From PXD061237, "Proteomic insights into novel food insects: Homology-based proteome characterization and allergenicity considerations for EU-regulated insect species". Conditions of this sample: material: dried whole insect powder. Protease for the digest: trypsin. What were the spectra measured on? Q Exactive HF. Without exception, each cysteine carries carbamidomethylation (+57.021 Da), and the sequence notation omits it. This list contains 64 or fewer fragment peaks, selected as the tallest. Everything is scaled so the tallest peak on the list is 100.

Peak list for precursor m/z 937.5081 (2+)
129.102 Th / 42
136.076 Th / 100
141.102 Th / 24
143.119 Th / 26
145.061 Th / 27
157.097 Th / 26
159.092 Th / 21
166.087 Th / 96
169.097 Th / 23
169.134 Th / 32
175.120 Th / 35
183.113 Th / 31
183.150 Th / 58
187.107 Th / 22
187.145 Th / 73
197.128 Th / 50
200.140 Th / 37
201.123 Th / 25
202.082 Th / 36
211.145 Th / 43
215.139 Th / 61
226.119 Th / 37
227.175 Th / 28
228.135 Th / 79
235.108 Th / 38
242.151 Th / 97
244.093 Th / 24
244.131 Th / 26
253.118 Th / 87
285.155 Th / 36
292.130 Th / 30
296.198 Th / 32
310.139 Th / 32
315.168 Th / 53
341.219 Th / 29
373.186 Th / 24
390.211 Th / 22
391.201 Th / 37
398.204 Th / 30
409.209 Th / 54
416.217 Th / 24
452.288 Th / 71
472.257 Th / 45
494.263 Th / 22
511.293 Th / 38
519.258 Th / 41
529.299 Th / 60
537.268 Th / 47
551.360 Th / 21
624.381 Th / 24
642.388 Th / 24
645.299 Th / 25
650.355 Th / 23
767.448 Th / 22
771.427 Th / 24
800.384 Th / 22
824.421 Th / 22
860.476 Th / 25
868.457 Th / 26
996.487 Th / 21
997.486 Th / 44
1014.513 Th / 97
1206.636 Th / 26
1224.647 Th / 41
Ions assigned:
129.102: int(VG-CO)
145.061: int(GS)
157.097: int(VG)
166.087: y1
183.113: int(IS-H2O)
183.150: int(PI-CO)
187.145: a2
197.128: b2-H2O
200.140: int(NL-CO)
201.123: int(IS)
202.082: int(SN)
211.145: int(PI)
215.139: b2
226.119: int(VGS-H2O)
227.175: int(LL)
228.135: int(NL)
235.108: y2-H2O
242.151: int(IQ)
244.093: int(EN)
244.131: int(VGS)
253.118: y2
285.155: int(QVG)
292.130: y3-H2O
310.139: y3
315.168: int(ISN)
341.219: int(NLL)
391.201: y4-H2O
398.204: b4-H2O
409.209: y4
416.217: b4
452.288: int(PIIQ)
511.293: b5-H2O
519.258: y5-H2O
529.299: b5
537.268: y5
551.360: int(PIIQV)
624.381: b6-H2O
642.388: b6
650.355: y6
771.427: b7
996.487: b9-H2O
997.486: b9-NH3
1014.513: b9
1206.636: b11-H2O
1224.647: b11
Best candidate: TISNLLENEPIIQVGSF [high, 99%]
Molecular formula: C84H136N20O28 | Precursor mass error: +9.8 ppm | Cleavages seen: 12 of 16 | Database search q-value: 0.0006 | Measured neutral mass: 1873.002 Da | Residues the ladder does not order: T1-I2, S3-N4, N8-E9, P10-I11